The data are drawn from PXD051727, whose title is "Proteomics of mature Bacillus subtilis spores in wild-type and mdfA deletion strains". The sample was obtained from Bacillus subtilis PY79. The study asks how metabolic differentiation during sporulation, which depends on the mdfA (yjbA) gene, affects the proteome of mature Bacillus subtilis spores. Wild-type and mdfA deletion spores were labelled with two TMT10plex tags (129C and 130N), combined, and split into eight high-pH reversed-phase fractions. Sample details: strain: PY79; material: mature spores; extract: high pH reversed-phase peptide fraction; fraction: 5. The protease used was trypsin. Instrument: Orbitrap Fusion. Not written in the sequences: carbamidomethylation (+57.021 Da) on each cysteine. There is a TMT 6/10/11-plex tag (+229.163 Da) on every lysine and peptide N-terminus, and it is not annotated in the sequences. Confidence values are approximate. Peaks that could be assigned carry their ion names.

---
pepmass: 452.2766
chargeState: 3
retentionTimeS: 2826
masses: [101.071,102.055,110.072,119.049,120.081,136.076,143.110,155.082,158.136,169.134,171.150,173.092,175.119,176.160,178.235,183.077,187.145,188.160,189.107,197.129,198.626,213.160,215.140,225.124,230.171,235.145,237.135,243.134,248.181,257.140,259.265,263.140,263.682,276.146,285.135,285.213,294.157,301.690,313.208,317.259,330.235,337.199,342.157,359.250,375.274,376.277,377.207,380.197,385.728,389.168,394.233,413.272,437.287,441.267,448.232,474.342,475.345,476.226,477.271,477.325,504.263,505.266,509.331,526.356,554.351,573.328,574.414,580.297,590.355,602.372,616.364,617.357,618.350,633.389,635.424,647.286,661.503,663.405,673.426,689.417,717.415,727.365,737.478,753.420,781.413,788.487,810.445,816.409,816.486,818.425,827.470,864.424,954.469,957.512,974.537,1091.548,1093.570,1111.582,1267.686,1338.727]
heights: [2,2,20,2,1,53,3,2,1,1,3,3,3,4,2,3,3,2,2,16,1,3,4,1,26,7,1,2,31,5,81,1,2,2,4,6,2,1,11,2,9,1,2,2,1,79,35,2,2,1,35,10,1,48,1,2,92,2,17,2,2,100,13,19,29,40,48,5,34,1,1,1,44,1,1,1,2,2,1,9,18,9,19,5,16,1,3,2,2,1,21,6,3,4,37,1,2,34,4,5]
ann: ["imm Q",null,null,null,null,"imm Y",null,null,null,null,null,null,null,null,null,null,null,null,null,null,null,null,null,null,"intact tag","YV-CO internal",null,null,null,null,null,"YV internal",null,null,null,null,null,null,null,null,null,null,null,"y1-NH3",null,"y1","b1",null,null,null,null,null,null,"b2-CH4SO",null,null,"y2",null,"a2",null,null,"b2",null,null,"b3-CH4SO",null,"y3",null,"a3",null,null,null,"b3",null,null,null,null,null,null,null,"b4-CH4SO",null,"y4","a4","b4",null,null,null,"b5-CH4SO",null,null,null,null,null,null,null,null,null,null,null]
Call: M[Oxidation]QIYVVK, probability 0.99
Monoisotopic mass: 1353.8096 Da | Matched intensity: 56% | Backbone bonds with an ion: 6 of 6 | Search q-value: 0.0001 | Precursor neutral mass: 1353.808 Da